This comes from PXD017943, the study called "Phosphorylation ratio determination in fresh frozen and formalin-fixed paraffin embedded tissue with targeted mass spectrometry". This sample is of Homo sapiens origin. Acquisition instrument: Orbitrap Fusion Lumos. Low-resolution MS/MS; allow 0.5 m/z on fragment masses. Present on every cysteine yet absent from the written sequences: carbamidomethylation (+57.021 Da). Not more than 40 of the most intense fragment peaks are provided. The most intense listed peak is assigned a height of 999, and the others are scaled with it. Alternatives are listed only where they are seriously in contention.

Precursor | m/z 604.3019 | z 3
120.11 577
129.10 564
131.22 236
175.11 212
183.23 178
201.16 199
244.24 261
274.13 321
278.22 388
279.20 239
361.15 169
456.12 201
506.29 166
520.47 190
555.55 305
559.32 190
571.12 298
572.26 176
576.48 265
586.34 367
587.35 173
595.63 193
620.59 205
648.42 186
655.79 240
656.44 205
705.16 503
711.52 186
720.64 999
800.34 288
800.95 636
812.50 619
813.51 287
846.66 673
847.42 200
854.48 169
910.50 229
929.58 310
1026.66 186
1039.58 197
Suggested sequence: ICEAVSLKPTAWS[+79.9663]LR
Certainty: 85%
Lower-ranked matches: ICEAVSLKPT[+79.9663]AWSLR (15%)
Same sequence; the site is what is uncertain.
PTMs: phosphorylation on S13 | Molecular formula: C77H128N21O25PS | Explained intensity: 25% | Backbone bonds with an ion: 5 of 14 | Source protein: Protein kinase C epsilon type (PRKCE, Q02156) | Position in protein: 12-26 | Protein's organism: Homo sapiens | Measured neutral mass: 1809.884 Da | Order taken from the database: I1-C2, A4-S6, L7-K8, P9-L14
Explained peaks (top candidate):
175.11 y_1
274.13 b_2
456.12 y_7^2 or b_4-H2O
571.12 y_10-H3PO4^2
576.48 y_9^2
705.16 y_12^2
720.64 y_13-H3PO4^2
910.50 y_7